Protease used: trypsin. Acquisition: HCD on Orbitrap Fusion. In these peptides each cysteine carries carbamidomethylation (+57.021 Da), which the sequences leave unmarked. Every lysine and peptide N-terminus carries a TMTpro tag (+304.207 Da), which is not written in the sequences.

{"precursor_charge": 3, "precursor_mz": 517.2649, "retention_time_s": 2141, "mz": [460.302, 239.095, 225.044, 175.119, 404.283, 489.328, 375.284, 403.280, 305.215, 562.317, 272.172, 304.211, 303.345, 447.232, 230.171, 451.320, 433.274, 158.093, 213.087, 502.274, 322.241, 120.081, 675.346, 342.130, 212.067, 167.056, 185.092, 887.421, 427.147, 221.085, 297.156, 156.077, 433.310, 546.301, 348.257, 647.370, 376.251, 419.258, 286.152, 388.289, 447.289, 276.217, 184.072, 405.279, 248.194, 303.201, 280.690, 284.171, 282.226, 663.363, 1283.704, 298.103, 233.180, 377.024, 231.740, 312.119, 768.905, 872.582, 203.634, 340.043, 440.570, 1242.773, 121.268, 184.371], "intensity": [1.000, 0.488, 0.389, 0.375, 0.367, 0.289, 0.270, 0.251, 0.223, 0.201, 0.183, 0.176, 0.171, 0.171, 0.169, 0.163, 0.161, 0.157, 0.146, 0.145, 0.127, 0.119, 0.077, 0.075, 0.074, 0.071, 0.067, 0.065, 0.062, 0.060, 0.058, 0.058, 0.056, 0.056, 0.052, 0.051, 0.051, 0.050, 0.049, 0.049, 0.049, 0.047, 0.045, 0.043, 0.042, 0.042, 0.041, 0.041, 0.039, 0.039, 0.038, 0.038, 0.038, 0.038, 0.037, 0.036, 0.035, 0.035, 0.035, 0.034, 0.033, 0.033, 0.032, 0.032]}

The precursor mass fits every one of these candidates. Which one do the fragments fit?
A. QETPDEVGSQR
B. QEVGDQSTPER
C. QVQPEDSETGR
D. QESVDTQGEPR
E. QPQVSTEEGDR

A, namely QETPDEVGSQR.

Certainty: firm
Interpreted peaks:
m/z 158.093: y1-NH3
m/z 175.119: y1
m/z 286.152: y2-NH3
m/z 305.215: intact tag
m/z 405.279: a1
m/z 433.274: b1
m/z 447.232: y4
m/z 546.301: y5
m/z 562.317: b2
m/z 663.363: b3
m/z 675.346: y6
m/z 887.421: y8